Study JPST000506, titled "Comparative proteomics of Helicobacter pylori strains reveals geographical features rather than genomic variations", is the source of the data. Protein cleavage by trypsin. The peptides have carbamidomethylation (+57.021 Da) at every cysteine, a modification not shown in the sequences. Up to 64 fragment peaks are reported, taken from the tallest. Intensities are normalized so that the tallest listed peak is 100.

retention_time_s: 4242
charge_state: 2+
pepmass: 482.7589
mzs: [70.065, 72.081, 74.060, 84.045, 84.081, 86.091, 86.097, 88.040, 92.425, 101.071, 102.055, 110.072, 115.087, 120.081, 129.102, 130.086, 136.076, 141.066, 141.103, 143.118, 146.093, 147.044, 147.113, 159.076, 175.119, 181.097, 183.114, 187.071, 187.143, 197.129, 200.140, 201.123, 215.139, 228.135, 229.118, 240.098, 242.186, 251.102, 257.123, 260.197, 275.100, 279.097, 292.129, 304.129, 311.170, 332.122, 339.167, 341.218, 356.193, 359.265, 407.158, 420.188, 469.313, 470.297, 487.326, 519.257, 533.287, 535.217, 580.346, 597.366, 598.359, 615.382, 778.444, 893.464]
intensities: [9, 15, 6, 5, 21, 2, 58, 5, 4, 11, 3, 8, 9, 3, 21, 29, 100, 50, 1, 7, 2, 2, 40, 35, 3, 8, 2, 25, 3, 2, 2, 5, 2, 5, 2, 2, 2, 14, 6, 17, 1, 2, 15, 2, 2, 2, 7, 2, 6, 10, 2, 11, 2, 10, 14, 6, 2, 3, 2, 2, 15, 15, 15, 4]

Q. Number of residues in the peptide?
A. It has 8 residues.

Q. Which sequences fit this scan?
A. ADYQQVLK (0.99)

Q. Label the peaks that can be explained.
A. 72.08 immonium V, 84.05 immonium Q-17, 84.08 immonium K-17, 86.10 immonium L/I, 88.04 immonium D, 101.07 immonium Q, 129.10 y1-18, 130.09 y1-17, 136.08 immonium Y, 147.11 y1, 159.08 a2, 187.07 b2, 200.14 internal QV-28, 228.14 internal QV, 242.19 y2-18, 251.10 internal DY-28, 257.12 internal QQ, 260.20 y2, 279.10 internal DY, 292.13 internal YQ, 332.12 b3-18, 341.22 internal QVL, 356.19 internal QQV, 359.27 y3, 407.16 internal DYQ, 420.19 internal YQQ, 469.31 y4-18, 470.30 y4-17, 487.33 y4, 519.26 internal YQQV, 535.22 internal DYQQ, 598.36 y5-17, 615.38 y5, 778.44 y6, 893.46 y7

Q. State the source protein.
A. DNA topoisomerase 1 (topA, P55991, Helicobacter pylori), residues 535 to 542.

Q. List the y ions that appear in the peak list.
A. y1, y2, y3, y4, y5, y6 and y7.

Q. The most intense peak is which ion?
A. Assignment for m/z 136.076: immonium Y, i.e. the immonium ion of tyrosine.